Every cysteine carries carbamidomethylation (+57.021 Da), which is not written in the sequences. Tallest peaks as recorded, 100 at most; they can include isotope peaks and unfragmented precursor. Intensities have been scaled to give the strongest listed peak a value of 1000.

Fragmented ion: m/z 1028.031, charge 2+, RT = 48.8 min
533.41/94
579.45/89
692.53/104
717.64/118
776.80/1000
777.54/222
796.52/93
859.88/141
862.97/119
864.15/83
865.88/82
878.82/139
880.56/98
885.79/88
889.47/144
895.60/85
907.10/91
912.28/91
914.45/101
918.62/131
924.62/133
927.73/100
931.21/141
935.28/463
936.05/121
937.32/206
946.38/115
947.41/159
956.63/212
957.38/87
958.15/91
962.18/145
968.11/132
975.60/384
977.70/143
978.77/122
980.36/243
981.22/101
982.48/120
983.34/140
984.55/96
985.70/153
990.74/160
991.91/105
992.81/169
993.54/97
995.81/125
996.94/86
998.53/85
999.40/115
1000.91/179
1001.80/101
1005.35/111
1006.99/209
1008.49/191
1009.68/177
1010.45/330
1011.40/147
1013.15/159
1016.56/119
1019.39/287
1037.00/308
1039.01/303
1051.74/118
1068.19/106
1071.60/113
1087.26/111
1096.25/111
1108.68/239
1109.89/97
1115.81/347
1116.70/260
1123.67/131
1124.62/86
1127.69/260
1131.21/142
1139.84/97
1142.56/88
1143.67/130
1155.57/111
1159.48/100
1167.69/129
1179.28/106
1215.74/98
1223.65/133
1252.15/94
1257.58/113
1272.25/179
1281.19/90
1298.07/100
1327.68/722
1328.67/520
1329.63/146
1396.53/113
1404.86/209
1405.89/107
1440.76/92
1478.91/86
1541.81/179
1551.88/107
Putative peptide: ADLTITLPDGYSFKFPNR
Probability correct: 90%
Calculated monoisotopic mass: 2054.0473 Da
Intensity explained: 18%
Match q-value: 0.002
Order not fixed by the main ion series: A1-D2, L3-I5, P8-D9, G10-Y11, S12-K14, F15-R18
Explained peaks: y(4) at 533.41 | y(7) at 895.60 | y(16)^2 at 935.28 | y(9) at 1115.81 | y(9)+i at 1116.70 | b(11)-H2O at 1142.56 | y(11) at 1327.68 | y(11)+i at 1328.67 | y(12) at 1440.76 | y(13) at 1541.81

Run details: Derived from Equus caballus. Proteins were cut into peptides with trypsin. Measurements were performed with Orbitrap Fusion as the instrument. Fragment tolerance: 0.5 m/z.